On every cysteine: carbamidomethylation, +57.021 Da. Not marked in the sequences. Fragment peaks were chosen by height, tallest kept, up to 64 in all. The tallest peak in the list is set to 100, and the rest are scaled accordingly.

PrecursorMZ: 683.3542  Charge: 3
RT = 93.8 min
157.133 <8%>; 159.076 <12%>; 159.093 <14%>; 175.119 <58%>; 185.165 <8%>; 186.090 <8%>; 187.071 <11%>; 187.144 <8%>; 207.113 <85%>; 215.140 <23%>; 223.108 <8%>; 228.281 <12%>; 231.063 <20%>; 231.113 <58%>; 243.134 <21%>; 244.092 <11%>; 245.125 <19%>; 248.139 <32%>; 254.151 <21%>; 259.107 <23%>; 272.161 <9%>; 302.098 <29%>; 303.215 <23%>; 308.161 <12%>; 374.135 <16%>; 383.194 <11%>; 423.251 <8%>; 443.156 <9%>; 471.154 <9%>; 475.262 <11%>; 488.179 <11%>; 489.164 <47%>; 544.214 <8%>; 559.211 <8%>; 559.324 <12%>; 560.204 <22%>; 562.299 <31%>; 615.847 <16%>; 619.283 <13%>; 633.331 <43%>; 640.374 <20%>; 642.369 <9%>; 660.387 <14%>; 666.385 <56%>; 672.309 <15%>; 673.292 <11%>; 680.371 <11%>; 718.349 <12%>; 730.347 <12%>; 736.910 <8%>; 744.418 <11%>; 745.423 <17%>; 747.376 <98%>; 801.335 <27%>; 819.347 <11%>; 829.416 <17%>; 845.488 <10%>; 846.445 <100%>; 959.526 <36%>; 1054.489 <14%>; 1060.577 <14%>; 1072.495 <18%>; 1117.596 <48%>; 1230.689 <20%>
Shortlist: {"QFNDALELGTIVNASGDRK": "99%"}
Calculated mass: 2047.0334 Da; Bond coverage: 12 of 18; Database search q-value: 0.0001; Measured neutral mass: 2047.041 Da
Matched peaks:
| m/z | ion |
|---|---|
| 846.445 | y8 |
| 747.376 | y7 |
| 1117.596 | y11 |
| 633.331 | y6 |
| 959.526 | y9 |
| 248.139 | a2 |
| 562.299 | y5 |
| 801.335 | b7-NH3 |
| 215.140 | TI internal |
| 259.107 | b2-NH3 |
| 303.215 | y2 |
| 243.134 | LE internal |
| 254.151 | LGT-H2O internal |
| 1230.689 | y12 |
| 1072.495 | b10-NH3 |
| 829.416 | y8-NH3 |
| 615.847 | y12^2+ |
| 672.309 | b6-NH3 |
| 1060.577 | y10 |
| 730.347 | y7-NH3 |
| 159.076 | GT internal |
| 308.161 | y6-H2O^2+ |
| 187.071 | DA internal |
| 475.262 | y4 |
| 488.179 | b4-NH3 |
| 680.371 | y13^2+ |
| 272.161 | LGT internal |
| 736.910 | y14^2+ |
| 559.211 | b5-NH3 |
| 187.144 | TI-CO internal |

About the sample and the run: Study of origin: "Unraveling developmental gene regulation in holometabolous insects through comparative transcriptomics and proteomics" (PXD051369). Organism of origin: Bombyx mori. Cleaved with trypsin. Fragment spectra were generated by HCD and measured on Orbitrap Exploris 480.